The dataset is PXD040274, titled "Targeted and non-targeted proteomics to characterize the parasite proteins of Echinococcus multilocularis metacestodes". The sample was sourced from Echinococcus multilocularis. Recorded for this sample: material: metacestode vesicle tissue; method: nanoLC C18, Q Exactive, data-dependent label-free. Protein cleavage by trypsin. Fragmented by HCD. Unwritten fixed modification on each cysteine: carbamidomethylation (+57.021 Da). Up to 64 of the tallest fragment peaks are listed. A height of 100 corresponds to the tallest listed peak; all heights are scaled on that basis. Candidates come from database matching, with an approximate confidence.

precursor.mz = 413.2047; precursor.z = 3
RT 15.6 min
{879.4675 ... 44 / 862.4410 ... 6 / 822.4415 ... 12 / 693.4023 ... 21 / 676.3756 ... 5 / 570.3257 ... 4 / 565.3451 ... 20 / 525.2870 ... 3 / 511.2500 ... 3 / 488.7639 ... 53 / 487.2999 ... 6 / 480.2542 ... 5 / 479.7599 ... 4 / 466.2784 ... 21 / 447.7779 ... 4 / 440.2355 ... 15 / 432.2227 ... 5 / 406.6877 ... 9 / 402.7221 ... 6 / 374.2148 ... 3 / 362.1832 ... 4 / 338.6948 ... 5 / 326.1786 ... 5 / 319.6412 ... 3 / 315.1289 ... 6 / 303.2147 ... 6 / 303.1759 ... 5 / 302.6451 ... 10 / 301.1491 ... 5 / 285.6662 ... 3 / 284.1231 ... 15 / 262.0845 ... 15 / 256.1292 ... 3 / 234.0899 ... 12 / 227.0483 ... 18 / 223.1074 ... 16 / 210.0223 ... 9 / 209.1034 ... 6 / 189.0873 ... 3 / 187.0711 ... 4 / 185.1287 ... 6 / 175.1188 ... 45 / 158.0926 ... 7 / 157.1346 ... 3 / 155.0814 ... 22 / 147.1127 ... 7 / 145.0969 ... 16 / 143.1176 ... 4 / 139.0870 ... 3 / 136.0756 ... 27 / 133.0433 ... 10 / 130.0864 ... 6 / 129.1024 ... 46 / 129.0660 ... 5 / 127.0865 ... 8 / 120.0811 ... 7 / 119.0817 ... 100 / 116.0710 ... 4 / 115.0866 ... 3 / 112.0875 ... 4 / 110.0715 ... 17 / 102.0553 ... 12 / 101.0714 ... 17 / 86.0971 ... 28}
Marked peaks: imm(Q) = 101.07 | imm(E) = 102.06 | imm(R-NH3) = 112.09 | PG-CO internal = 127.09 | imm(C(cam)) = 133.04 | imm(Y) = 136.08 | PG internal = 155.08 | y1-NH3 = 158.09 | y1 = 175.12 | GE internal = 187.07 | a2 = 234.09 | b2 = 262.08 | PGE internal = 284.12 | y2 = 303.21 | GEQ internal = 315.13 | y8+++ = 326.18 | y5-NH3++ = 338.69 | y6-H2O++ = 402.72 | y7++ = 440.24 | y3 = 466.28 | y8-H2O++ = 479.76 | y8-NH3++ = 480.25 | y8++ = 488.76 | PGEQV internal = 511.25 | y4 = 565.35 | y5-NH3 = 676.38 | y5 = 693.40 | y6 = 822.44 | y7-NH3 = 862.44 | y7 = 879.47
Sequence: TCPGEQVYKR (near certain, 99%)
Theoretical neutral mass: 1236.5921 Da
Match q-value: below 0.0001
Residues the ladder does not order: T1-C2